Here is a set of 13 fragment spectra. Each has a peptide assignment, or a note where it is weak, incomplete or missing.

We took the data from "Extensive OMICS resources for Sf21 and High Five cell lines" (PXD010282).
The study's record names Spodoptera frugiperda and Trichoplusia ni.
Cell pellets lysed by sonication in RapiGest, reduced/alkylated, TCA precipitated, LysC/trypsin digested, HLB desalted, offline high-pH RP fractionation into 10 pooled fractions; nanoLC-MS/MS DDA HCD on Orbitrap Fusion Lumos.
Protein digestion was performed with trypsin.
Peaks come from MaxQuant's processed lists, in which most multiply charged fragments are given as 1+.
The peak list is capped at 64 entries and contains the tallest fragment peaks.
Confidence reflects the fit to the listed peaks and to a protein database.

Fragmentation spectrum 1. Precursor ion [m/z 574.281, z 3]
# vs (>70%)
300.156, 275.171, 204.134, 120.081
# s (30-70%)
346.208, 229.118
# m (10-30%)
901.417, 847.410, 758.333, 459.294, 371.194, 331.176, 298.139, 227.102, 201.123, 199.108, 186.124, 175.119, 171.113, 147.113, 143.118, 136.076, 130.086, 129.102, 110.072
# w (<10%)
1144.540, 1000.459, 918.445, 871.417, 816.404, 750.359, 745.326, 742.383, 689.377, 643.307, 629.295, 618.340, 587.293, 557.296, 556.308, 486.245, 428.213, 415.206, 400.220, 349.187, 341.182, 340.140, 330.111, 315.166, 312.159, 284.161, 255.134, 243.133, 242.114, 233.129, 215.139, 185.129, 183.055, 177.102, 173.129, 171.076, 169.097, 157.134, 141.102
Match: LGFSTAPEAPYTHW[Oxidation]K
Chance of being right: 0.75
Precursor neutral mass: 1719.821 Da
Explained peaks: 110.072 (H immonium) | 120.081 (F immonium) | 129.102 (y1-H2O) | 130.086 (y1-NH3) | 136.076 (Y immonium) | 143.118 (a2) | 147.113 (y1) | 171.113 (b2) | 298.139 (int(APE)) | 331.176 (y2-H2O) | 349.187 (y2) | 415.206 (y6-H2O 2+) | 486.245 (y3) | 587.293 (y4) | 750.359 (y5) | 847.410 (y6) | 901.417 (y7-NH3) | 918.445 (y7) | 1144.540 (y9)

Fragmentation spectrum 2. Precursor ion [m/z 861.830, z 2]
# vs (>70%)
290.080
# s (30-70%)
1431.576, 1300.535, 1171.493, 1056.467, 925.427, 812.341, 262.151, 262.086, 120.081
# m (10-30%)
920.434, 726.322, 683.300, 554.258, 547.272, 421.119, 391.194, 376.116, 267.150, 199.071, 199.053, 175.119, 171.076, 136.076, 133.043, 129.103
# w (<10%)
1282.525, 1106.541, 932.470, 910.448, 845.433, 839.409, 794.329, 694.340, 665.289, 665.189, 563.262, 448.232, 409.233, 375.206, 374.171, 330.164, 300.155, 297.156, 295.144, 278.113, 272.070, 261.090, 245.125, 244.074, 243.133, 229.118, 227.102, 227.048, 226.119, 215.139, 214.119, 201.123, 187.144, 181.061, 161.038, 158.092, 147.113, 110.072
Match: C[Carbamidomethyl]EMEDMIEEYESR picked at isotope +2
Chance of being right: 0.99
Molecular formula: C68H105N17O29S3
Calculated monoisotopic mass: 1719.6426 Da
Precursor neutral mass: 1721.645 Da (M+2 peak)
Explained peaks: 133.043 (a1) | 136.076 (Y immonium) | 158.092 (y1-NH3) | 175.119 (y1) | 215.139 (int(IE-CO)) | 243.133 (int(IE)) | 245.125 (y2-NH3) | 261.090 (int(EM)) | 262.086 (a2) | 262.151 (y2) | 272.070 (b2-H2O) | 290.080 (b2) | 374.171 (y3-NH3) | 376.116 (int(MED)) | 391.194 (y3) | 421.119 (b3) | 554.258 (y4) | 665.189 (b5) | 665.289 (y5-H2O) | 683.300 (y5) | 794.329 (y6-H2O) | 812.341 (y6) | 925.427 (y7) | 1056.467 (y8) | 1171.493 (y9) | 1282.525 (y10-H2O) | 1300.535 (y10) | 1431.576 (y11)

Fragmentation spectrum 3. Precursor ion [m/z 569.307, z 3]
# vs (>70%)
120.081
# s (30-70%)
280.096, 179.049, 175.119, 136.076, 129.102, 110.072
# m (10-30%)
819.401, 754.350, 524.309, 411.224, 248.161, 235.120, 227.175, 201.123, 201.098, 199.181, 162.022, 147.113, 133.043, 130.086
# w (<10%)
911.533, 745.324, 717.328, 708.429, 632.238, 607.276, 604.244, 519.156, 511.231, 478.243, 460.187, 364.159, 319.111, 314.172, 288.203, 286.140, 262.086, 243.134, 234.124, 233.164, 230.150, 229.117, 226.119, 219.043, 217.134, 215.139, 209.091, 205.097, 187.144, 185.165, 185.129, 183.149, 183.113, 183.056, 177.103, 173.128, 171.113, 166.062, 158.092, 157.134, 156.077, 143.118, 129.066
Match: DKPHEFIEALLYTK picked at isotope +2
Chance of being right: 0.99
Molecular formula: C80H122N18O23
Calculated monoisotopic mass: 1702.8930 Da
Precursor neutral mass: 1704.899 Da (M+2 peak)
Explained peaks: 110.072 (H immonium) | 120.081 (F immonium) | 129.102 (y1-H2O) | 130.086 (y1-NH3) | 136.076 (Y immonium) | 147.113 (y1) | 226.119 (b2-H2O) | 230.150 (y2-H2O) | 248.161 (y2) | 314.172 (int(IEA)) | 364.159 (int(PHE)) | 411.224 (y3) | 478.243 (b4) | 511.231 (int(PHEF)) | 524.309 (y4) | 607.276 (b5) | 708.429 (y6) | 754.350 (b6)

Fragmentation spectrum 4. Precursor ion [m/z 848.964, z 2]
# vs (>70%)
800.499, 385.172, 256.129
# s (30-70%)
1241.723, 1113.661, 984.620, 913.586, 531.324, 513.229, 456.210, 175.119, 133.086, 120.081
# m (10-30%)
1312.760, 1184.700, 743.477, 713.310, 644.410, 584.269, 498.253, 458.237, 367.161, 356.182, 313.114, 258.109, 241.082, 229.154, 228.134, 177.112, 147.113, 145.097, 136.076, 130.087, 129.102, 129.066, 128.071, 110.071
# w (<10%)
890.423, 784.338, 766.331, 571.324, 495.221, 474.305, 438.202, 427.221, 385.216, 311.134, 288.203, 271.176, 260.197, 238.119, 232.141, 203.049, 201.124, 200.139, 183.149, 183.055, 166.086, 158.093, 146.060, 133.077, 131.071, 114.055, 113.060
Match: [Formyl]-VQEAGAEALGVIGSVIR
Chance of being right: 0.90
Molecular formula: C73H125N21O25
Calculated monoisotopic mass: 1695.9155 Da
Precursor neutral mass: 1695.913 Da
Explained peaks: 128.071 (b1) | 129.066 (int(AG)) | 158.093 (y1-NH3) | 175.119 (y1) | 228.134 (a2) | 238.119 (b2-H2O) | 256.129 (b2) | 258.109 (int(QE)) | 271.176 (y2-NH3) | 288.203 (y2) | 367.161 (b3-H2O) | 385.172 (b3) | 438.202 (b4-H2O) | 456.210 (b4) | 474.305 (y4) | 495.221 (b5-H2O) | 513.229 (b5) | 531.324 (y5) | 584.269 (b6) | 644.410 (y6) | 713.310 (b7) | 743.477 (y7) | 766.331 (b8-H2O) | 800.499 (y8) | 913.586 (y9) | 984.620 (y10) | 1113.661 (y11) | 1184.700 (y12) | 1241.723 (y13) | 1312.760 (y14)

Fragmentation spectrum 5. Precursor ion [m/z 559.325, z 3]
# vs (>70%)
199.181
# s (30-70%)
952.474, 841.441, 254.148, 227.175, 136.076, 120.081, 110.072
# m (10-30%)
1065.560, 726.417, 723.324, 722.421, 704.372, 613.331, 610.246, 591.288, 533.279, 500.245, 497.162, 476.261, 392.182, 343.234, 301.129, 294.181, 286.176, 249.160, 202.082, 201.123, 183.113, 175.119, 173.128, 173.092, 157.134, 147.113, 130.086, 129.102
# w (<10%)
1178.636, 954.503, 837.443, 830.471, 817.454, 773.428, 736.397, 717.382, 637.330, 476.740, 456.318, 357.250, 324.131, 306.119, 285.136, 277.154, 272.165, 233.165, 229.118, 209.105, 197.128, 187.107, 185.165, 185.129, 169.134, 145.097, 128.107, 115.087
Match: LIVTALLN[Deamidated]DHELPVK
Chance of being right: 0.99
Molecular formula: C77H130N18O23
Calculated monoisotopic mass: 1674.9556 Da
Precursor neutral mass: 1674.953 Da
Explained peaks: 110.072 (H immonium) | 129.102 (y1-H2O) | 130.086 (y1-NH3) | 147.113 (y1) | 199.181 (a2) | 227.175 (b2) | 286.176 (int(TAL)) | 343.234 (y3) | 456.318 (y4) | 476.740 (y8 2+) | 497.162 (int(N[Deamidated]DHE)) | 533.279 (y9 2+) | 722.421 (y6) | 773.428 (y14-NH3 2+) | 837.443 (y7) | 952.474 (y8) | 1065.560 (y9) | 1178.636 (y10)

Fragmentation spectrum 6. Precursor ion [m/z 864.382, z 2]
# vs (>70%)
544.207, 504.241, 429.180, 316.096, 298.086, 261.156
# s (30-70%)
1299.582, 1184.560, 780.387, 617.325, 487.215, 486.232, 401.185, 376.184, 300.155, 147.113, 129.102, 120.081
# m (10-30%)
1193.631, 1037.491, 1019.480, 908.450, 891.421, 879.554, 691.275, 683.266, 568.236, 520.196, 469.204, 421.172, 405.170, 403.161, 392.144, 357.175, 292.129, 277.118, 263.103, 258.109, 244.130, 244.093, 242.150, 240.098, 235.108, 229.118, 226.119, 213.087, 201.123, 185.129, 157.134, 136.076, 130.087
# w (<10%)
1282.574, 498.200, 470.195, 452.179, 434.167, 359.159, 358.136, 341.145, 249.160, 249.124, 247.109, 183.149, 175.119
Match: C[Pyro-carbamidomethyl]TALDFEQYIQDNK
Chance of being right: 0.70
Precursor neutral mass: 1726.749 Da
Explained peaks: 120.081 (F immonium) | 129.102 (y1-H2O) | 130.087 (y1-NH3) | 136.076 (Y immonium) | 147.113 (y1) | 157.134 (int(AL-CO)) | 185.129 (int(AL)) | 201.123 (int(LD-CO)) | 229.118 (int(LD)) | 235.108 (int(DF-CO)) | 240.098 (int(EQ-H2O)) | 242.150 (int(IQ)) | 244.093 (int(QD)) | 244.130 (y2-NH3) | 249.124 (int(FE-CO)) | 258.109 (int(EQ)) | 261.156 (y2) | 263.103 (int(DF)) | 277.118 (int(FE)) | 292.129 (int(QY)) | 298.086 (b3-H2O) | 300.155 (int(ALD)) | 316.096 (b3) | 357.175 (int(IQD)) | 358.136 (int(QDN)) | 359.159 (y3-NH3) | 376.184 (y3) | 392.144 (int(DFE)) | 401.185 (a4) | 403.161 (int(EQY-H2O)) | 421.172 (int(EQY)) | 429.180 (b4) | 486.232 (y4-H2O) | 487.215 (y4-NH3) | 504.241 (y4) | 544.207 (b5) | 568.236 (int(FEQY)) | 617.325 (y5) | 691.275 (b6) | 780.387 (y6) | 891.421 (y7-NH3) | 908.450 (y7) | 1019.480 (y8-H2O) | 1037.491 (y8) | 1184.560 (y9) | 1299.582 (y10)

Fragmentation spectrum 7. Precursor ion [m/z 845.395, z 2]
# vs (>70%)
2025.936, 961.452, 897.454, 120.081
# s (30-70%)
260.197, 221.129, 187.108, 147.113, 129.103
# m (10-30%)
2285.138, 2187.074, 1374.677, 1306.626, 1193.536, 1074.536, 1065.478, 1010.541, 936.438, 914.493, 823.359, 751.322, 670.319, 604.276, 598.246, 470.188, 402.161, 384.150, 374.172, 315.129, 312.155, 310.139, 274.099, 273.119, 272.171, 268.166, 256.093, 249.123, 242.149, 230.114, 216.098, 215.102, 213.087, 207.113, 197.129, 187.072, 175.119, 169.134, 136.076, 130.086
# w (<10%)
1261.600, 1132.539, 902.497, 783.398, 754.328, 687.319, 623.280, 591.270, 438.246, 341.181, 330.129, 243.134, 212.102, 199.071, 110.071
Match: DVDGTQIPIM[Oxidation]M[Dioxidation]FFK
Chance of being right: 0.90
Molecular formula: C75H116N16O24S2
Calculated monoisotopic mass: 1688.7790 Da
Precursor neutral mass: 1688.775 Da
Explained peaks: 120.081 (F immonium) | 129.103 (y1-H2O) | 130.086 (y1-NH3) | 147.113 (y1) | 187.108 (a2) | 215.102 (b2) | 330.129 (b3) | 402.161 (int(DGTQ)) | 470.188 (b5-H2O) | 598.246 (b6-H2O) | 604.276 (y4) | 687.319 (y5-CH4SO) | 751.322 (y5) | 897.454 (y7-CH4SO) | 961.452 (y7) | 1010.541 (y8-CH4SO) | 1074.536 (y8)

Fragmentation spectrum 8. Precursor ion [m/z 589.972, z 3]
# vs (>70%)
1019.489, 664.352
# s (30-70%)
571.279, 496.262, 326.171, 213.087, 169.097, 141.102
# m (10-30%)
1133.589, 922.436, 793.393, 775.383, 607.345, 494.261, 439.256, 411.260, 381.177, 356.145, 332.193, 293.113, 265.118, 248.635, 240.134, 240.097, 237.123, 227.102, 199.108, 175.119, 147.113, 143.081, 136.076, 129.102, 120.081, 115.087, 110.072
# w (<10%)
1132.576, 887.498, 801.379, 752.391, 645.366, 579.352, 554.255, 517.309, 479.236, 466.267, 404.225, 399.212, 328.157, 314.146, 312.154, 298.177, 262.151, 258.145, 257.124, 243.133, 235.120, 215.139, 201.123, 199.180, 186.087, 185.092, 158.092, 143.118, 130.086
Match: AAPAPDLLPEEPAPHSR
Chance of being right: 0.99
Molecular formula: C78H122N22O25
Calculated monoisotopic mass: 1766.8951 Da
Precursor neutral mass: 1766.894 Da
Explained peaks: 110.072 (H immonium) | 115.087 (a2) | 143.081 (b2) | 158.092 (y1-NH3) | 175.119 (y1) | 240.134 (b3) | 248.635 (y4 2+) | 262.151 (y2) | 326.171 (int(PDL)) | 356.145 (int(PEE)) | 381.177 (int(PAPD)) | 399.212 (y3) | 439.256 (int(PDLL)) | 479.236 (y4-NH3) | 494.261 (int(PAPDL)) | 496.262 (y4) | 607.345 (int(PAPDLL)) | 664.352 (y6) | 775.383 (y7-H2O) | 793.393 (y7) | 922.436 (y8) | 1019.489 (y9) | 1132.576 (y10)

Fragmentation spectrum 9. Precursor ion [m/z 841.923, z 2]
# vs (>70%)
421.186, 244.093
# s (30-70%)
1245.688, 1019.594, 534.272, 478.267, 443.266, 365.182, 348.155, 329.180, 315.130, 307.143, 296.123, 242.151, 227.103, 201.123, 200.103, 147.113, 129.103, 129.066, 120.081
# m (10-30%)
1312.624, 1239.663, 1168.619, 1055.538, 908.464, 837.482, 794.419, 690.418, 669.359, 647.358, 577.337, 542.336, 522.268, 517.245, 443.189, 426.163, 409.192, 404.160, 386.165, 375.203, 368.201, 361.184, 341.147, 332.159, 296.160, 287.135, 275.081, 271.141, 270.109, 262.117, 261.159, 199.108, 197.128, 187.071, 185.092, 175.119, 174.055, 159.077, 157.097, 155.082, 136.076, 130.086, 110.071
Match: GADAQALFNFLLNC[Carbamidomethyl]K picked at isotope +1
Chance of being right: 0.99
Molecular formula: C75H116N20O22S
Calculated monoisotopic mass: 1680.8294 Da
Precursor neutral mass: 1681.831 Da (M+1 peak)
Explained peaks: 120.081 (F immonium) | 129.066 (b2) | 129.103 (y1-H2O) | 130.086 (y1-NH3) | 147.113 (y1) | 244.093 (b3) | 271.141 (int(AQA)) | 287.135 (a4) | 307.143 (y2) | 315.130 (b4) | 375.203 (int(LFN)) | 386.165 (int(ADAQ)) | 404.160 (y3-NH3) | 421.186 (y3) | 426.163 (b5-NH3) | 443.189 (b5) | 517.245 (y4-NH3) | 522.268 (int(LFNF)) | 534.272 (y4) | 647.358 (y5) | 794.419 (y6) | 908.464 (y7) | 1055.538 (y8) | 1168.619 (y9) | 1239.663 (y10)

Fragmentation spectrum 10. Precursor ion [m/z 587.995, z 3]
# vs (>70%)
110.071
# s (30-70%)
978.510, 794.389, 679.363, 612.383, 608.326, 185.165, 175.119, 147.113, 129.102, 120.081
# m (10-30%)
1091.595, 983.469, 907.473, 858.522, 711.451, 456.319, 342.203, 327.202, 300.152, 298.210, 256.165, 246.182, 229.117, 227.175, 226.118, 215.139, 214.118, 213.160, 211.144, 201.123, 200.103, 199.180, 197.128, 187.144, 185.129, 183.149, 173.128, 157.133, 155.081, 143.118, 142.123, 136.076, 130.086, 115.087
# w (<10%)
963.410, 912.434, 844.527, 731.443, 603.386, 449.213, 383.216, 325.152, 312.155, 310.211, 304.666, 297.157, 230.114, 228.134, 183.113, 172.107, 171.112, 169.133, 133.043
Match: LTQ[Deamidated]AAALLALDAPQHAR picked at isotope +1
Chance of being right: 0.85
Also possible: LTQAAALLALDAPQHAR picked at isotope +2 - 0.05
The extra dalton could be deamidation or an isotope peak.
Molecular formula: C77H129N23O24
Calculated monoisotopic mass: 1759.9581 Da
Precursor neutral mass: 1760.963 Da (M+1 peak)
Explained peaks under the best match: 110.071 (H immonium) | 175.119 (y1) | 187.144 (a2) | 197.128 (b2-H2O) | 214.118 (int(AAA)) | 215.139 (b2) | 256.165 (int(AAL)) | 297.157 (int(APQ)) | 298.210 (int(ALL)) | 300.152 (int(ALD)) | 304.666 (y5 2+) | 327.202 (int(AAAL)) | 383.216 (y3) | 608.326 (y5) | 679.363 (y6) | 794.389 (y7) | 907.473 (y8) | 978.510 (y9) | 1091.595 (y10)

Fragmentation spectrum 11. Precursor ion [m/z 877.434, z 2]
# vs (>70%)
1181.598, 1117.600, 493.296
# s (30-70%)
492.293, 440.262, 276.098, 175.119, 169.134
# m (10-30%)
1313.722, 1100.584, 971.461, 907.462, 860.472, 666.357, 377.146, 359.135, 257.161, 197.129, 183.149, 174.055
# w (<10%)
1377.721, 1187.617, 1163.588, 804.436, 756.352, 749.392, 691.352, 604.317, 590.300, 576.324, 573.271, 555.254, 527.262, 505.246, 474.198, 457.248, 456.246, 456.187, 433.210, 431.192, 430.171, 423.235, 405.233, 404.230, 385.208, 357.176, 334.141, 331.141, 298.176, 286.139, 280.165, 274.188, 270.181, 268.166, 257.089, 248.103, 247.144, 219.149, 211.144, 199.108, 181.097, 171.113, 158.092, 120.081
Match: GW[Dioxidation]TPVPLGTM[Oxidation]PEPPAR
Chance of being right: 0.90
Molecular formula: C78H120N20O24S
Calculated monoisotopic mass: 1752.8505 Da
Precursor neutral mass: 1752.853 Da
Explained peaks: 158.092 (y1-NH3) | 175.119 (y1) | 248.103 (a2) | 268.166 (int(PLG)) | 276.098 (b2) | 280.165 (int(TPV-H2O)) | 298.176 (int(TPV)) | 359.135 (b3-H2O) | 377.146 (b3) | 423.235 (y4-NH3) | 440.262 (y4) | 456.187 (b4-H2O) | 474.198 (b4) | 555.254 (b5-H2O) | 573.271 (b5) | 666.357 (y6) | 749.392 (y7-CH4SO) | 907.462 (y9-CH4SO) | 971.461 (y9) | 1117.600 (y11-CH4SO) | 1163.588 (y11-H2O) | 1181.598 (y11) | 1313.722 (y13-CH4SO) | 1377.721 (y13)

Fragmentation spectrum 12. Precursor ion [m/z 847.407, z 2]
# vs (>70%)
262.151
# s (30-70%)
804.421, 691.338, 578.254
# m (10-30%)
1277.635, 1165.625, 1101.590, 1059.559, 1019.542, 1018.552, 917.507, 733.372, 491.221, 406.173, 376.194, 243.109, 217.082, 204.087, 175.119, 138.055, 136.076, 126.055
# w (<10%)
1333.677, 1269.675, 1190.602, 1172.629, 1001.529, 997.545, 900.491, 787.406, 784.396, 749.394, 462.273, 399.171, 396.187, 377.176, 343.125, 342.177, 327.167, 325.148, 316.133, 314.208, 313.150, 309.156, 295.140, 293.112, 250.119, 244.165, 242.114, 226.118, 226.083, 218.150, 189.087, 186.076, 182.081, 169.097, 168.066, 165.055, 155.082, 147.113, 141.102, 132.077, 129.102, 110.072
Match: SESGPAM[Oxidation]TLLISNN[Deamidated]SR
Chance of being right: 0.85
Also possible: SESGPAM[Oxidation]TLLISN[Deamidated]NSR - 0.15
The peaks do not settle the modification site.
Molecular formula: C68H116N20O28S
Calculated monoisotopic mass: 1692.7989 Da
Precursor neutral mass: 1692.799 Da
Explained peaks under the best match: 141.102 (int(PA-CO)) | 155.082 (int(GP)) | 169.097 (int(PA)) | 175.119 (y1) | 189.087 (a2) | 217.082 (b2) | 226.118 (int(GPA)) | 242.114 (int(SGP)) | 262.151 (y2) | 313.150 (int(SGPA)) | 314.208 (int(LIS)) | 316.133 (int(PAM[Oxidation])) | 343.125 (b4-H2O) | 377.176 (y3) | 491.221 (y4) | 578.254 (y5) | 691.338 (y6) | 804.421 (y7) | 917.507 (y8) | 1001.529 (y9-NH3) | 1018.552 (y9) | 1101.590 (y10-CH4SO) | 1172.629 (y11-CH4SO) | 1269.675 (y12-CH4SO) | 1333.677 (y12)

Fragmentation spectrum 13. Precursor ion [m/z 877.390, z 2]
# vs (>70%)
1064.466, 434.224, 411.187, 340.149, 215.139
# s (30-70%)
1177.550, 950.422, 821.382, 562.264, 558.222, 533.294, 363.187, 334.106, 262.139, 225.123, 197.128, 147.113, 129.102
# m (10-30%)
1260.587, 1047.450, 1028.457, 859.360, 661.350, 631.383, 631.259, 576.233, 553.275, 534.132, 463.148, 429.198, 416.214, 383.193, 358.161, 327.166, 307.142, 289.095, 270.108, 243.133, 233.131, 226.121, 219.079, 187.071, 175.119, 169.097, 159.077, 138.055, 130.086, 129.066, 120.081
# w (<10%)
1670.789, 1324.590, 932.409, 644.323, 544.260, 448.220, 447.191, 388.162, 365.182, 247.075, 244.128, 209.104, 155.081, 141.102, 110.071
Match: EIDAM[Oxidation]LNEC[Carbamidomethyl]QVATDK picked at isotope +1
Chance of being right: 0.99
Molecular formula: C70H117N19O29S2
Calculated monoisotopic mass: 1751.7706 Da
Precursor neutral mass: 1752.765 Da (M+1 peak)
Explained peaks: 129.102 (y1-H2O) | 130.086 (y1-NH3) | 147.113 (y1) | 159.077 (int(DA-CO)) | 187.071 (int(DA)) | 215.139 (a2) | 219.079 (int(AM[Oxidation])) | 225.123 (b2-H2O) | 243.133 (b2) | 244.128 (y2-H2O) | 262.139 (y2) | 289.095 (int(C[Carbamidomethyl]Q)) | 334.106 (int(DAM[Oxidation])) | 340.149 (b3-H2O) | 358.161 (b3) | 363.187 (y3) | 388.162 (int(C[Carbamidomethyl]QV)) | 416.214 (y4-H2O) | 429.198 (b4) | 434.224 (y4) | 447.191 (int(IDAM[Oxidation])) | 533.294 (y5) | 558.222 (b5-H2O) | 576.233 (b5) | 644.323 (y6-NH3) | 661.350 (y6) | 821.382 (y7) | 932.409 (b8) | 950.422 (y8) | 1047.450 (y9-NH3) | 1064.466 (y9) | 1177.550 (y10) | 1260.587 (y11-CH4SO) | 1324.590 (y11)